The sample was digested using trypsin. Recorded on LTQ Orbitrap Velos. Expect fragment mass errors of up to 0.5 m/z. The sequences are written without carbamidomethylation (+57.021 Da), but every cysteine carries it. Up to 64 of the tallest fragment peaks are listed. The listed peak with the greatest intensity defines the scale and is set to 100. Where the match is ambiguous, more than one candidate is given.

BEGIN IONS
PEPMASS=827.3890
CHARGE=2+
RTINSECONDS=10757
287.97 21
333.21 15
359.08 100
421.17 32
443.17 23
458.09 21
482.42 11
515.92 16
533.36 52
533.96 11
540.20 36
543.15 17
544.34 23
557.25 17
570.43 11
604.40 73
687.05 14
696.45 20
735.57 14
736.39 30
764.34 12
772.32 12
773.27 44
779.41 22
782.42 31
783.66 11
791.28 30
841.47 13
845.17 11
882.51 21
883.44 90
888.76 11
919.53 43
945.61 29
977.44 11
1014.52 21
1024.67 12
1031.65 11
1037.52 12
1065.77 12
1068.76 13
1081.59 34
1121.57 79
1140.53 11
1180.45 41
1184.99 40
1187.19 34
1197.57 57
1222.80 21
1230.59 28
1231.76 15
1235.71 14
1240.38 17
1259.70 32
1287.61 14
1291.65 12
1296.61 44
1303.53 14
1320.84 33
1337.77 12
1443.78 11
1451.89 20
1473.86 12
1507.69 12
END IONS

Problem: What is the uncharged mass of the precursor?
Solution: The neutral mass is 1652.763 Da, from (m/z − 1.00728) × 2.

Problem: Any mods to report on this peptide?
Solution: Yes: acetylation on the N-terminus.

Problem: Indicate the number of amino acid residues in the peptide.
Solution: It has 15 residues.

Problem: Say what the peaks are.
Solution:
b3	359.08
b10	1121.57
y6	604.40
y5	533.36
b8	919.53
y10	1081.59
y8	882.51
y3	333.21
y7	735.57
b14	1507.69
b7	772.32

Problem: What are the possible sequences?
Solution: (ac)-MNAVDQAFMASLDAK (0.99)

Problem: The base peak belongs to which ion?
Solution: The signal at m/z 359.08 corresponds to b3, namely the first 3 residues (MNA), charge 1+.

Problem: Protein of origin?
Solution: peptidylprolyl isomerase (LDBPK_100940, A0A3Q8IB31), residues 5 to 19; number of other genes with the same peptide: 1.

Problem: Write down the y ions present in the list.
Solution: y3, y5, y6, y7, y8 and y10.